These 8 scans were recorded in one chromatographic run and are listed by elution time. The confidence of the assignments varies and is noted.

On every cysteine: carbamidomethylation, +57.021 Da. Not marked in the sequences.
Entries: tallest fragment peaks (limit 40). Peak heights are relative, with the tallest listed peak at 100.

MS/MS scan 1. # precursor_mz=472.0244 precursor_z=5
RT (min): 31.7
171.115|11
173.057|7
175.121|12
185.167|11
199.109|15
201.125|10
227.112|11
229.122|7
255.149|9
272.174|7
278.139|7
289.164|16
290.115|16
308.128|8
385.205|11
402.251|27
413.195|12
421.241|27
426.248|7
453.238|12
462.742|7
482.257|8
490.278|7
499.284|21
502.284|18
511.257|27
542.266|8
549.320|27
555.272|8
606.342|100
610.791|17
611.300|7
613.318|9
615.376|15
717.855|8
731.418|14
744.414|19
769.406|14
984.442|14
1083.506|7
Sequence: FTMDCVAPTIHVYEHHENR
Probability: 90%
Alternatives: nothing close
Molecular formula: C102H150N30O31S2
Monoisotopic mass: 2355.0525 Da
Protein match: ER membrane protein complex subunit 8 (EMC8, O43402)
Stretches of unproven order: F1-A7, T9-I10, Y13-H15, H16-E17
Peak assignments:
171.115|11 = unknown
173.057|7 = unknown
175.121|12 = y1
185.167|11 = unknown
199.109|15 = unknown
201.125|10 = unknown
227.112|11 = unknown
229.122|7 = unknown
255.149|9 = unknown
272.174|7 = unknown
278.139|7 = y4^2
289.164|16 = y2
290.115|16 = unknown
308.128|8 = unknown
385.205|11 = unknown
402.251|27 = unknown
413.195|12 = unknown
421.241|27 = unknown
426.248|7 = unknown
453.238|12 = unknown
462.742|7 = unknown
482.257|8 = unknown
490.278|7 = unknown
499.284|21 = unknown
502.284|18 = unknown
511.257|27 = y12^3
542.266|8 = y8^2
549.320|27 = unknown
555.272|8 = y4
606.342|100 = unknown
610.791|17 = y9^2
611.300|7 = unknown
613.318|9 = unknown
615.376|15 = unknown
717.855|8 = y11^2
731.418|14 = unknown
744.414|19 = unknown
769.406|14 = unknown
984.442|14 = y7
1083.506|7 = y8

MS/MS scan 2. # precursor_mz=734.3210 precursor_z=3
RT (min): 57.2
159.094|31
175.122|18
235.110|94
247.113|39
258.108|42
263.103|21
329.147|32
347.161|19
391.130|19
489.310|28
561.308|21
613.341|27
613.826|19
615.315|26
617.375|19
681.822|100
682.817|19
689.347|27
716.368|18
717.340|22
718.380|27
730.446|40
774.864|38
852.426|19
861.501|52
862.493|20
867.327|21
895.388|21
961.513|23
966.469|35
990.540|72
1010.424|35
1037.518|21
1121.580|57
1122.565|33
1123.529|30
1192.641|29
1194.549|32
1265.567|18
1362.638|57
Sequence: DFCTEWPAALDSDEKCEK
Probability: 90%
Alternatives: nothing close
Molecular formula: C93H137N23O35S2
Monoisotopic mass: 2199.9089 Da
Protein match: Small ribosomal subunit protein mS35 (MRPS35, P82673)
Stretches of unproven order: D1-F2, C3-E5, A9-L10, S12-D13, E14-K18
Peak assignments:
159.094|31 = imm W
175.122|18 = unknown
235.110|94 = a2
247.113|39 = unknown
258.108|42 = unknown
263.103|21 = b2
329.147|32 = unknown
347.161|19 = y5^2
391.130|19 = int. CTE
489.310|28 = unknown
561.308|21 = unknown
613.341|27 = unknown
613.826|19 = unknown
615.315|26 = unknown
617.375|19 = unknown
681.822|100 = y12^2
682.817|19 = unknown
689.347|27 = unknown
716.368|18 = unknown
717.340|22 = unknown
718.380|27 = unknown
730.446|40 = unknown
774.864|38 = y13^2
852.426|19 = unknown
861.501|52 = unknown
862.493|20 = unknown
867.327|21 = unknown
895.388|21 = y7
961.513|23 = unknown
966.469|35 = unknown
990.540|72 = unknown
1010.424|35 = y8
1037.518|21 = unknown
1121.580|57 = unknown
1122.565|33 = unknown
1123.529|30 = unknown
1192.641|29 = unknown
1194.549|32 = y10
1265.567|18 = y11
1362.638|57 = y12

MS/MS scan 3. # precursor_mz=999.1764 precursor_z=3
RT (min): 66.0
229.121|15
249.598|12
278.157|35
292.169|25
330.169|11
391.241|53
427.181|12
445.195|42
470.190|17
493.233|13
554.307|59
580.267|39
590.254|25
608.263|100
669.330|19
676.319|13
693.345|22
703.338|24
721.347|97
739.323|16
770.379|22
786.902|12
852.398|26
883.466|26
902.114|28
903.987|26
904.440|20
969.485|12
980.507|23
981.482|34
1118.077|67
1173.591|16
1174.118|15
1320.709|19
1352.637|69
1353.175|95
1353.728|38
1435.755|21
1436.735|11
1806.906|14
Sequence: YKPDEQPSLMPHHDASTFTINIALNR
Probability: 90%
Alternatives: nothing close
Molecular formula: C132H203N37O41S
Monoisotopic mass: 2994.4658 Da
Protein match: Procollagen-lysine,2-oxoglutarate 5-dioxygenase 1 (PLOD1, Q02809)
Stretches of unproven order: Y1-K2, P3-Q6, P7-L9, P11-H12, A15-R26
Peak assignments:
229.121|15 = unknown
249.598|12 = unknown
278.157|35 = unknown
292.169|25 = b2
330.169|11 = unknown
391.241|53 = unknown
427.181|12 = unknown
445.195|42 = unknown
470.190|17 = unknown
493.233|13 = unknown
554.307|59 = unknown
580.267|39 = unknown
590.254|25 = unknown
608.263|100 = unknown
669.330|19 = unknown
676.319|13 = unknown
693.345|22 = unknown
703.338|24 = b12-H2O^2
721.347|97 = unknown
739.323|16 = unknown
770.379|22 = unknown
786.902|12 = y14^2
852.398|26 = unknown
883.466|26 = unknown
902.114|28 = unknown
903.987|26 = unknown
904.440|20 = unknown
969.485|12 = y17^2
980.507|23 = unknown
981.482|34 = unknown
1118.077|67 = y20^2
1173.591|16 = y21-NH3^2
1174.118|15 = unknown
1320.709|19 = y12
1352.637|69 = y24^2
1353.175|95 = unknown
1353.728|38 = unknown
1435.755|21 = y13
1436.735|11 = unknown
1806.906|14 = y16

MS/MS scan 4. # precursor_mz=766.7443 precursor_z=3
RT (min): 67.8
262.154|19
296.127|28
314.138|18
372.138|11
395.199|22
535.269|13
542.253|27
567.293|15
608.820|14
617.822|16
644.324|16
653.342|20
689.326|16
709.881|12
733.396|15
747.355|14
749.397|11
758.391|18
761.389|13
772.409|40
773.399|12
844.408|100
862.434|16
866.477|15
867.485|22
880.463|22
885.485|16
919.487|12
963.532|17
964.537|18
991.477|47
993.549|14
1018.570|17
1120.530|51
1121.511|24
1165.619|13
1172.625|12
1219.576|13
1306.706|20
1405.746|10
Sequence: GRGPELLGSHETALFSVAVDSR
Probability: 90%
Alternatives: nothing close
Molecular formula: C99H160N30O33
Monoisotopic mass: 2297.1764 Da
Protein match: Guanine nucleotide-exchange factor SEC12 (PREB, Q9HCU5)
Stretches of unproven order: G1-S9, H10-E11, S16-D20, S21-R22
Peak assignments:
262.154|19 = y2
296.127|28 = unknown
314.138|18 = unknown
372.138|11 = unknown
395.199|22 = unknown
535.269|13 = unknown
542.253|27 = unknown
567.293|15 = b11^2
608.820|14 = b12-H2O^2
617.822|16 = b12^2
644.324|16 = b13-H2O^2
653.342|20 = b13^2
689.326|16 = unknown
709.881|12 = b14^2
733.396|15 = y7
747.355|14 = unknown
749.397|11 = unknown
758.391|18 = unknown
761.389|13 = unknown
772.409|40 = unknown
773.399|12 = unknown
844.408|100 = unknown
862.434|16 = unknown
866.477|15 = unknown
867.485|22 = b9
880.463|22 = y8
885.485|16 = unknown
919.487|12 = unknown
963.532|17 = unknown
964.537|18 = unknown
991.477|47 = unknown
993.549|14 = y9
1018.570|17 = unknown
1120.530|51 = unknown
1121.511|24 = unknown
1165.619|13 = y11
1172.625|12 = unknown
1219.576|13 = unknown
1306.706|20 = unknown
1405.746|10 = unknown
Likely interfering peptide: DPTVEFPPDLCSR (2+, m/z 766.87): b3 314.138, y4 535.269, b5 542.253, b6 689.326, y6 747.355, y7 844.408, y8 991.477, y9 1120.530

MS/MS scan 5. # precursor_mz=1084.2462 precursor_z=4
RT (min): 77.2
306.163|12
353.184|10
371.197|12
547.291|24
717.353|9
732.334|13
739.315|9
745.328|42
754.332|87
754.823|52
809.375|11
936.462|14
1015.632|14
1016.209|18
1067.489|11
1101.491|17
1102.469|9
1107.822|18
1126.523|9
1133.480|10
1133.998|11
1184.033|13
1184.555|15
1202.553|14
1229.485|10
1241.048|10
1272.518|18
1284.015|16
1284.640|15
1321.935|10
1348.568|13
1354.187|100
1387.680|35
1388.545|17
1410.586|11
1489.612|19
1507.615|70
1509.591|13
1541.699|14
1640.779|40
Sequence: FQPFESYDSRPCLPEHNPYRPSYSYDYEFDLGSDR
Probability: 60%
Alternatives: anything else (40%)
Peak assignments:
306.163|12 = unknown
353.184|10 = unknown
371.197|12 = unknown
547.291|24 = y5
717.353|9 = unknown
732.334|13 = unknown
739.315|9 = unknown
745.328|42 = unknown
754.332|87 = unknown
754.823|52 = unknown
809.375|11 = y7
936.462|14 = unknown
1015.632|14 = unknown
1016.209|18 = unknown
1067.489|11 = unknown
1101.491|17 = y9
1102.469|9 = unknown
1107.822|18 = unknown
1126.523|9 = unknown
1133.480|10 = unknown
1133.998|11 = unknown
1184.033|13 = unknown
1184.555|15 = unknown
1202.553|14 = unknown
1229.485|10 = unknown
1241.048|10 = y20^2
1272.518|18 = unknown
1284.015|16 = unknown
1284.640|15 = unknown
1321.935|10 = unknown
1348.568|13 = unknown
1354.187|100 = unknown
1387.680|35 = unknown
1388.545|17 = unknown
1410.586|11 = unknown
1489.612|19 = unknown
1507.615|70 = unknown
1509.591|13 = unknown
1541.699|14 = unknown
1640.779|40 = unknown

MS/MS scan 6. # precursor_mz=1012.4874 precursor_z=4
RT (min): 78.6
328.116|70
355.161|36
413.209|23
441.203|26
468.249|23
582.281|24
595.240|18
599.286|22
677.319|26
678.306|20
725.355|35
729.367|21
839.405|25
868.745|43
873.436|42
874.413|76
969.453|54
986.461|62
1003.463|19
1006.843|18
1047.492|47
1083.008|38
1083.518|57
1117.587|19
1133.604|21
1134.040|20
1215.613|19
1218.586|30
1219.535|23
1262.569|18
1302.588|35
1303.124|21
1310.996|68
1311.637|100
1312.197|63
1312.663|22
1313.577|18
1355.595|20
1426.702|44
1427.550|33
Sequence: QEPQEINFPDDLPGSNTAAPVQETLHGCQPVTQEDGK
Probability: 90%
Alternatives: nothing close
Molecular formula: C171H264N48O64S
Monoisotopic mass: 4045.8600 Da
Protein match: Tumor necrosis factor receptor superfamily member 5 (CD40, P25942)
Stretches of unproven order: Q1-P3, Q4-I6, G14-T17, A19-L25, H26-Q29, P30-V31, T32-K37
Peak assignments:
328.116|70 = int. PDD
355.161|36 = b3
413.209|23 = unknown
441.203|26 = unknown
468.249|23 = int. PQEI
582.281|24 = unknown
595.240|18 = b5-NH3
599.286|22 = unknown
677.319|26 = y6
678.306|20 = y12^2
725.355|35 = b6
729.367|21 = unknown
839.405|25 = b7
868.745|43 = unknown
873.436|42 = y8
874.413|76 = y25^3
969.453|54 = unknown
986.461|62 = b8
1003.463|19 = y18-NH3^2
1006.843|18 = unknown
1047.492|47 = y19^2
1083.008|38 = y20^2
1083.518|57 = b9
1117.587|19 = unknown
1133.604|21 = unknown
1134.040|20 = unknown
1215.613|19 = unknown
1218.586|30 = unknown
1219.535|23 = unknown
1262.569|18 = y24^2
1302.588|35 = y25-NH3^2
1303.124|21 = unknown
1310.996|68 = unknown
1311.637|100 = unknown
1312.197|63 = unknown
1312.663|22 = unknown
1313.577|18 = b11
1355.595|20 = y12
1426.702|44 = unknown
1427.550|33 = unknown

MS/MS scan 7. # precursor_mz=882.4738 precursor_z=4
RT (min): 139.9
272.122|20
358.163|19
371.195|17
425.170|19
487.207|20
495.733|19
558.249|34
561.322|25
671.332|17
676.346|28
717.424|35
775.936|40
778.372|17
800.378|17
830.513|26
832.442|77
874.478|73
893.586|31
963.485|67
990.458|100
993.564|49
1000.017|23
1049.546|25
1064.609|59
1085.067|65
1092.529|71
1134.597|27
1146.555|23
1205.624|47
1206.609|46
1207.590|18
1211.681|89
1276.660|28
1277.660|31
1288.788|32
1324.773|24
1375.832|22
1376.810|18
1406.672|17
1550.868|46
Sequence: VSALEVEWHLLAHPSITDVAVIGVPDMTWGQR
Probability: 60%
Alternatives: anything else (40%)
Peak assignments:
272.122|20 = unknown
358.163|19 = int. EVE
371.195|17 = unknown
425.170|19 = unknown
487.207|20 = y8-NH3^2
495.733|19 = y8^2
558.249|34 = unknown
561.322|25 = unknown
671.332|17 = y12-NH3^2
676.346|28 = unknown
717.424|35 = unknown
775.936|40 = unknown
778.372|17 = y6
800.378|17 = unknown
830.513|26 = unknown
832.442|77 = unknown
874.478|73 = unknown
893.586|31 = unknown
963.485|67 = unknown
990.458|100 = y8
993.564|49 = unknown
1000.017|23 = b18^2
1049.546|25 = b19^2
1064.609|59 = unknown
1085.067|65 = b20^2
1092.529|71 = unknown
1134.597|27 = b21^2
1146.555|23 = y10
1205.624|47 = unknown
1206.609|46 = unknown
1207.590|18 = unknown
1211.681|89 = unknown
1276.660|28 = unknown
1277.660|31 = unknown
1288.788|32 = unknown
1324.773|24 = unknown
1375.832|22 = unknown
1376.810|18 = unknown
1406.672|17 = unknown
1550.868|46 = unknown

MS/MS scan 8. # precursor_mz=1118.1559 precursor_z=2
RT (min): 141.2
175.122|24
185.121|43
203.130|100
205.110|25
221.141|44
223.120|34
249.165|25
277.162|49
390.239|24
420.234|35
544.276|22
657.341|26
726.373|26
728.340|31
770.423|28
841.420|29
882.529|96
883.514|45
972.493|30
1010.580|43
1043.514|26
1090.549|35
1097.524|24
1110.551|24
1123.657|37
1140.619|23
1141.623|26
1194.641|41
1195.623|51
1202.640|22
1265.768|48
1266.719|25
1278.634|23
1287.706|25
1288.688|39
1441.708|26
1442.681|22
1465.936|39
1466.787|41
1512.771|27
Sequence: TEEAILISLAALQPGLIQAGAR
Probability: 90%
Alternatives: nothing close
Molecular formula: C99H171N27O31
Monoisotopic mass: 2234.2634 Da
Protein match: 28S rRNA (uridine-N(3))-methyltransferase (SPOUT1, Q5T280)
Stretches of unproven order: T1-L6, S8-A11, P14-A21
Peak assignments:
175.122|24 = y1
185.121|43 = unknown
203.130|100 = unknown
205.110|25 = unknown
221.141|44 = unknown
223.120|34 = unknown
249.165|25 = unknown
277.162|49 = unknown
390.239|24 = unknown
420.234|35 = unknown
544.276|22 = unknown
657.341|26 = b6
726.373|26 = unknown
728.340|31 = unknown
770.423|28 = b7
841.420|29 = unknown
882.529|96 = y9
883.514|45 = unknown
972.493|30 = unknown
1010.580|43 = y10
1043.514|26 = unknown
1090.549|35 = unknown
1097.524|24 = unknown
1110.551|24 = unknown
1123.657|37 = y11
1140.619|23 = unknown
1141.623|26 = unknown
1194.641|41 = unknown
1195.623|51 = unknown
1202.640|22 = unknown
1265.768|48 = unknown
1266.719|25 = unknown
1278.634|23 = unknown
1287.706|25 = unknown
1288.688|39 = unknown
1441.708|26 = unknown
1442.681|22 = unknown
1465.936|39 = unknown
1466.787|41 = unknown
1512.771|27 = unknown

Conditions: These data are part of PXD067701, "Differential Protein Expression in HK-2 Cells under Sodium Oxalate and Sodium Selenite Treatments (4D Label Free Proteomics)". In terms of species, the sample is from Homo sapiens. The sample: strain: HK-2; material: cells. Proteolytic enzyme: trypsin. Setup: Q Exactive, HCD.